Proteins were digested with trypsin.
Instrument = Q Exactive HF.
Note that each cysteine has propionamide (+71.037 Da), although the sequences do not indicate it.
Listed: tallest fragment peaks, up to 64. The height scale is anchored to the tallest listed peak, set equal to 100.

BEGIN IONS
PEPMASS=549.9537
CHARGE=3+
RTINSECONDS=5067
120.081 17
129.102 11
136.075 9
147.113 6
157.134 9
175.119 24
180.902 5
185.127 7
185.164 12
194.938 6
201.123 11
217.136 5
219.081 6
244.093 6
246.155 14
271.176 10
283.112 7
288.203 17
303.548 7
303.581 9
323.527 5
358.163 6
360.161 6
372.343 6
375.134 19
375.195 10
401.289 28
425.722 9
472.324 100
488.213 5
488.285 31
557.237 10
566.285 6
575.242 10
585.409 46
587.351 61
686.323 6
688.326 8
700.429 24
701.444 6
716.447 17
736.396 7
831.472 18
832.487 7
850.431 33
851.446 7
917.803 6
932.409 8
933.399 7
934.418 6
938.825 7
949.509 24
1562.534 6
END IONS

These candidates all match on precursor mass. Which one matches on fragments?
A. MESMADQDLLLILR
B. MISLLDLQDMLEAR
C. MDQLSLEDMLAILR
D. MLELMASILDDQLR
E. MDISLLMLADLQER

Candidate C. How many b and y ions does each candidate match? 3 for A, 4 for B, 12 for C, 2 for D and 2 for E.

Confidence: 99%
Peak annotations:
175.119 y1
288.203 y2
401.289 y3
472.324 y4
585.409 y5
716.447 y6
831.472 y7
375.134 b3
488.213 b4
575.242 b5
688.326 b6
932.409 b8
271.176 y2-NH3
557.237 b5-H2O
219.081 a2
157.134 int. LA-CO
185.127 int. LA
201.123 int. LS
244.093 int. DQ
358.163 int. LED
360.161 int. DML